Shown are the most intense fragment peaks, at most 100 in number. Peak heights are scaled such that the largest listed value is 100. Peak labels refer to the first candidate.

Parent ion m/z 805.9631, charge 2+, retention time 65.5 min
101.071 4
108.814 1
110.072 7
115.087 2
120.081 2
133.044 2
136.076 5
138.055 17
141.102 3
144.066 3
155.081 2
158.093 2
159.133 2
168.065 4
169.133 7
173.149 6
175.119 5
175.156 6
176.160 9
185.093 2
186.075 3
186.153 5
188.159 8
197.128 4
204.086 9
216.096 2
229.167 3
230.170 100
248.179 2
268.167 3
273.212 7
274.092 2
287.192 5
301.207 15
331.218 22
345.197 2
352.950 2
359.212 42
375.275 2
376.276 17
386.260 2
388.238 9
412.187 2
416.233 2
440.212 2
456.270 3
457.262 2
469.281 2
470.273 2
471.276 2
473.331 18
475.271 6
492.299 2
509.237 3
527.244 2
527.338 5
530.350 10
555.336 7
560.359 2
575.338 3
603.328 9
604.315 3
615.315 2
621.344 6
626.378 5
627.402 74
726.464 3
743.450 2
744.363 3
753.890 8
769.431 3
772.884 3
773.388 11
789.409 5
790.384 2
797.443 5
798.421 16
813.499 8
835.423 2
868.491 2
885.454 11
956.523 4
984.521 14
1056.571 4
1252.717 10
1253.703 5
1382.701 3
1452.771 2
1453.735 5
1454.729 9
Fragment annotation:
376.276	y1
473.331	y2
530.350	y3
627.402	y4
726.464	y5
813.499	y6
1056.571	y9
1252.717	y11
359.212	b1
456.270	b2
555.336	b3
626.378	b4
798.421	b6
885.454	b7
984.521	b8
331.218	a1
527.338	a3
956.523	a8
797.443	parent-17^2
155.081	internal PG
169.133	internal PV-28
197.128	internal PV
268.167	internal PVA
440.212	internal PVAGD
527.244	internal PVAGDS
230.170	tag ion
Proposed sequence: (+229.16)-EPVAGDSVPGPK(+229.16)
Probability correct: 99%
Formula: C66[13C]8H121N15[15N]2O22; Error: +2.2 ppm; Explained intensity: 60%; Bond coverage: 10 of 11; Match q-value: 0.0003; Neutral mass: 1609.912 Da; Order taken from the database: G5-D6

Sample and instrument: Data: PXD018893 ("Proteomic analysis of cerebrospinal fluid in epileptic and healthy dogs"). Sample from Canis lupus familiaris. Proteolysis: trypsin. Source instrument: Q Exactive Plus.